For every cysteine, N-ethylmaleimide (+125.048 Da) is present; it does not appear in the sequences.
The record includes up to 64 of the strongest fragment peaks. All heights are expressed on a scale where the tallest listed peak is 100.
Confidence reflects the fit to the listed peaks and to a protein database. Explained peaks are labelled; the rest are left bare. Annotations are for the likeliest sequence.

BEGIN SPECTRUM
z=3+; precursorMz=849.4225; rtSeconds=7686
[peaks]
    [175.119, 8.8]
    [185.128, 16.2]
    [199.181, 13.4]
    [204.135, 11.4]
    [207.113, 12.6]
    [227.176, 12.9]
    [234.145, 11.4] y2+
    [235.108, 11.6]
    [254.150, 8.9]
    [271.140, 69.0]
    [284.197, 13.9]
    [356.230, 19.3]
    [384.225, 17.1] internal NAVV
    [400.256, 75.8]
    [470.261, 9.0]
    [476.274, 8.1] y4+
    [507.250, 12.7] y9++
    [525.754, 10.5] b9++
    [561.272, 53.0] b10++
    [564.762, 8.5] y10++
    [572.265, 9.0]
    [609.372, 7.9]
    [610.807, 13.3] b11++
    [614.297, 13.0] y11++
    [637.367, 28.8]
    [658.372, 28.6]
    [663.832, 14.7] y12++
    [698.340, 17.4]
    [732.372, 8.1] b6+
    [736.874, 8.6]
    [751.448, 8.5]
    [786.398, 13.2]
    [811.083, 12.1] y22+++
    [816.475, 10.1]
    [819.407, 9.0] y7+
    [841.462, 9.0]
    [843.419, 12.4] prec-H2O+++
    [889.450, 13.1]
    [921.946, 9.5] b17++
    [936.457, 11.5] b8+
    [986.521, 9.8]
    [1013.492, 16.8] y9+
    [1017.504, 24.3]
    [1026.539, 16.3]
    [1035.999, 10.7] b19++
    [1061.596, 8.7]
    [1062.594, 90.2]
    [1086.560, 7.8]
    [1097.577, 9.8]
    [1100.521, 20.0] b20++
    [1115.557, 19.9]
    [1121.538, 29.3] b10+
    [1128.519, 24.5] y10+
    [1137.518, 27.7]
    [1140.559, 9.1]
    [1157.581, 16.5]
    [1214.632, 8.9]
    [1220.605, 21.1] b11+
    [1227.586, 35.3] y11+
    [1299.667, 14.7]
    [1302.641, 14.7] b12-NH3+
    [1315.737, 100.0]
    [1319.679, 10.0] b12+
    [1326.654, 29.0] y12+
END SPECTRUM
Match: DRLEAFGFNAVVVDGHDVEELSK (very strong)
Modifications: none; Molecular formula: C112H172N30O38; Calculated mass: 2545.2449 Da; Precursor error: +0.3 ppm; Matched intensity: 35%; Cleavages seen: 14 of 22; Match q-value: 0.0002; Species: Drosophila melanogaster; Measured neutral mass: 2545.246 Da; Order taken from the database: R2-F6, G7-F8, G15-H16, V18-E19, S22-K23

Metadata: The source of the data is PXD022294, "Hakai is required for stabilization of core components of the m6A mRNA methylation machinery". Taxon: Drosophila melanogaster. Proteins were cut into peptides with trypsin. Data were collected with HCD fragmentation on Q Exactive Plus.